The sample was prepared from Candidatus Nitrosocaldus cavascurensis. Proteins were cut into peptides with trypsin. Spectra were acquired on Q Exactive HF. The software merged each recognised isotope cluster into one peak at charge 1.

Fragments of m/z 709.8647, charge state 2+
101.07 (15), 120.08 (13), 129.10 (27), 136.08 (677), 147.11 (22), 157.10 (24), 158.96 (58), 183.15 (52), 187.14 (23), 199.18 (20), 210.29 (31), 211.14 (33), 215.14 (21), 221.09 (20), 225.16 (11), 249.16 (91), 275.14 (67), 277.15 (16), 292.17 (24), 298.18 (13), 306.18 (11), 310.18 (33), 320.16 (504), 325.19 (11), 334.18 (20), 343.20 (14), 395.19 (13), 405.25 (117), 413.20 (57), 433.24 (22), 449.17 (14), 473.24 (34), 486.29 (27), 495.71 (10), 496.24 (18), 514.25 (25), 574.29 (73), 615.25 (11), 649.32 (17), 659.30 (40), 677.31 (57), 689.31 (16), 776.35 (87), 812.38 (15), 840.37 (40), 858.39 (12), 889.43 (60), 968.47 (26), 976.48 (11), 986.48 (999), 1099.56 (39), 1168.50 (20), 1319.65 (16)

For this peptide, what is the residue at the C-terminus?
That is lysine (K).

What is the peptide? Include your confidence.
VGYIPLSDTYYK [99%]

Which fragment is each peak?
* 147.11 = y1
* 310.18 = y2
* 473.24 = y3
* 574.29 = y4
* 689.31 = y5
* 776.35 = y6
* 889.43 = y7
* 986.48 = y8
* 1099.56 = y9
* 1319.65 = y11
* 157.10 = b2
* 320.16 = b3
* 433.24 = b4
* 968.47 = y8-H2O
* 129.10 = a2
* 292.17 = a3
* 405.25 = a4
* 183.15 = int. IP-CO
* 211.14 = int. IP
* 221.09 = int. GY
* 249.16 = int. YI-CO
* 277.15 = int. YI
* 298.18 = int. PLS
* 334.18 = int. GYI
* 413.20 = int. PLSD
* 514.25 = int. PLSDT
* 677.31 = int. PLSDTY
* 136.08 = immonium Y